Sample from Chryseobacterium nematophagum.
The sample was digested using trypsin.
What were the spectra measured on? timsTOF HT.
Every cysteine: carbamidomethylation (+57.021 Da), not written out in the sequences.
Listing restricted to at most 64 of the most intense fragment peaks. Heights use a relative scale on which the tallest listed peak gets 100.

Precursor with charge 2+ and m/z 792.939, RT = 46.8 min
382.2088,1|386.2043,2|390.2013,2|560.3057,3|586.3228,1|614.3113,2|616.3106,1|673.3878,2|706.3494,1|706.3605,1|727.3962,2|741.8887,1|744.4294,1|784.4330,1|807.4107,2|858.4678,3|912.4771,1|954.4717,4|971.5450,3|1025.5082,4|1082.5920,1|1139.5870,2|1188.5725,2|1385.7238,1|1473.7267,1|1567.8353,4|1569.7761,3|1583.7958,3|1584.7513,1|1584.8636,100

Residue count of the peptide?
15 amino acid residues.

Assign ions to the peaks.
386.2043 (b4+); 390.2013 (y3+); 560.3057 (y5+); 586.3228 (a6+); 614.3113 (b6+); 673.3878 (y6+); 727.3962 (b7+); 744.4294 (y7+); 784.4330 (p-NH3++); 858.4678 (y8+); 912.4771 (b9+); 971.5450 (y9+); 1082.5920 (b11+); 1385.7238 (y13+); 1584.8636 (p+)

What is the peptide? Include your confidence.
{"KAADDILNALGIQDK": "confident"}

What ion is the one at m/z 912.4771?
m/z 912.4771: b9+, the first 9 residues (KAADDILNA), charge 1+.

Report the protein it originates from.
Citrate synthase (D1632_04080, A0A3M7LG39), residues 322 to 336; it is shared, with other genes numbering 1.